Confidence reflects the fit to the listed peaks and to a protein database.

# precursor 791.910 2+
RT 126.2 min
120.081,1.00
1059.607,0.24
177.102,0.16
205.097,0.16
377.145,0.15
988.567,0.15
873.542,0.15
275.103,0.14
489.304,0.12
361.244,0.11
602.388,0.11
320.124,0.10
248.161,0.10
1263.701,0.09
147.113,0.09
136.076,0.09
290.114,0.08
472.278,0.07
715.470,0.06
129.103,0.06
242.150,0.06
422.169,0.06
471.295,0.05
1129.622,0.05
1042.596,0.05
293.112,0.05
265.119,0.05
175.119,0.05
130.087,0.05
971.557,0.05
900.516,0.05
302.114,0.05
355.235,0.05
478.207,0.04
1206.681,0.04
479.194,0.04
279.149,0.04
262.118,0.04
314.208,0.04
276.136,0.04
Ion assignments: 120.081 (F immonium); 129.103 (y_1-H2O); 130.087 (y_1-NH3); 147.113 (y_1); 177.102 (int. GF-CO); 205.097 (int. GF); 242.150 (int. LQ); 248.161 (y_2); 262.118 (int. GFG); 276.136 (int. GFA); 302.114 (b_3-H2O); 320.124 (b_3); 355.235 (int. LLQ); 361.244 (y_3); 377.145 (b_4); 471.295 (y_4-H2O); 472.278 (y_4-NH3); 489.304 (y_4); 602.388 (y_5); 715.470 (y_6); 873.542 (y_8); 988.567 (y_9); 1059.607 (y_10); 1206.681 (y_11); 1263.701 (y_12)
ID: DGFGFADGTLLQLTK [0.99]
Modifications: none
Theoretical neutral mass: 1581.8039 Da
Matched intensity: 79%
Taxon: Mus musculus
Order not shown by the fragments: D1-F3, G8-T9

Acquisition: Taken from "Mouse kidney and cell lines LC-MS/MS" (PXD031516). The material is from Mus musculus. The sample: genotype: wild type. The proteins underwent trypsin digestion. The method of fragmentation was HCD.